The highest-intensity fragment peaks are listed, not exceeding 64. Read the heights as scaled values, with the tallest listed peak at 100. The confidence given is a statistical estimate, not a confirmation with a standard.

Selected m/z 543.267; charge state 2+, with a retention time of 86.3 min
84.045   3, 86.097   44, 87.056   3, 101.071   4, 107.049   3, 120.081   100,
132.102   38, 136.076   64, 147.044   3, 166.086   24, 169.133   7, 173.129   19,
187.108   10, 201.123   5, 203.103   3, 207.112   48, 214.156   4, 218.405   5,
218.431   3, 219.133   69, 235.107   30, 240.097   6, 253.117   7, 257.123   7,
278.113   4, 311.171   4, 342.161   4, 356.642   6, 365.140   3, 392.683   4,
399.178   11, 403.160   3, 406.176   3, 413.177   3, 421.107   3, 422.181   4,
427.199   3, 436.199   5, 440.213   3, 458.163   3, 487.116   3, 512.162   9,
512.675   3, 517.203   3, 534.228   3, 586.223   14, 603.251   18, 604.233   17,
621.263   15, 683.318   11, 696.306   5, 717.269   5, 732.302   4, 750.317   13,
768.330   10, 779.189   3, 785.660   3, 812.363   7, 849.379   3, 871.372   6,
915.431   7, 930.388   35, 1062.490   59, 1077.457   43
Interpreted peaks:
84.045 → immonium Q-NH3
86.097 → immonium L/I
87.056 → immonium N
101.071 → a1+
120.081 → immonium F
132.102 → y1+
136.076 → immonium Y
187.108 → VS internal
201.123 → y2-H2O+
207.112 → SF-CO internal
219.133 → y2+
235.107 → SF internal
240.097 → b2-NH3+
257.123 → b2+
278.113 → YN internal
403.160 → b3-NH3+
517.203 → b4-NH3+
534.228 → b4+
603.251 → b5-H2O+
604.233 → b5-NH3+
621.263 → b5+
750.317 → b6-H2O+
768.330 → b6+
849.379 → b7-H2O+
Suggested sequence: QQYNSFVSL (0.99)
Chemical formula: C49H72N12O16
Calculated monoisotopic mass: 1084.5189 Da
Bond coverage: 6 of 8
From protein: cAMP-dependent protein kinase type I-alpha regulatory subunit (PRKAR1A, P10644)
Observed mass: 1084.519 Da

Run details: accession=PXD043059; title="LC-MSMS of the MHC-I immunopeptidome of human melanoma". Species: Homo sapiens. Sample details: extract: MHC class I immunoprecipitated peptides. Note that the peptides were measured with no protease digestion. Spectrometer: orbitrap.